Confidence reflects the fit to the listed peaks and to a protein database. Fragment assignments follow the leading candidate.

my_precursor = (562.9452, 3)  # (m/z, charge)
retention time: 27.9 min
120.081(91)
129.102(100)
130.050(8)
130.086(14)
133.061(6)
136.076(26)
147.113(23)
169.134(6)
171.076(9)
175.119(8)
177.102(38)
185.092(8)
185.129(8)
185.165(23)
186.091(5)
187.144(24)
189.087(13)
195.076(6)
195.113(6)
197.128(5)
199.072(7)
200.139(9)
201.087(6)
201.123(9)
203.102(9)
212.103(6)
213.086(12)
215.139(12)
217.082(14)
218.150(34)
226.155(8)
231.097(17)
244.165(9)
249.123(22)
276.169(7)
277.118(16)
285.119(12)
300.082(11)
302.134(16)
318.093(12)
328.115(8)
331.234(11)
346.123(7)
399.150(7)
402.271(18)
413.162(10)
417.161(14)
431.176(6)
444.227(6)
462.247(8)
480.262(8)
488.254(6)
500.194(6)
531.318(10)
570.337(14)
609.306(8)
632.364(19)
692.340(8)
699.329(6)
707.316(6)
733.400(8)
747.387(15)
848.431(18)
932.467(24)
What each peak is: 147.113 -> y1+; 218.150 -> y2+; 331.234 -> y3+; 402.271 -> y4+; 531.318 -> y5+; 632.364 -> y6+; 747.387 -> y7+; 848.431 -> y8+; 480.262 -> b4+; 609.306 -> b5+; 129.102 -> y1-H2O+; 130.086 -> y1-NH3+; 200.139 -> y2-H2O+; 201.123 -> y2-NH3+; 462.247 -> b4-H2O+; 692.340 -> b6-H2O+; 177.102 -> a2+; 302.134 -> int TEA; 328.115 -> int ETD-H2O; 346.123 -> int ETD; 417.161 -> int DTEA; 120.081 -> imm(F)
Suggested sequence: GFKFETETDTEAIAK, probability 0.99
Chemical formula: C75H115N17O27
Share of listed intensity explained: 53%
Backbone bonds with an ion: 10 of 14
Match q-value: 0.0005
Neutral mass: 1685.814 Da
Order not fixed by the main ion series: G1-F4, T6-E7

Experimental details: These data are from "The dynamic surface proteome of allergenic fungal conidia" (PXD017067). Conditions of this sample: organism: Alternaria alternata; material: resting conidia. Cleaved with trypsin. Acquisition was done on Q Exactive.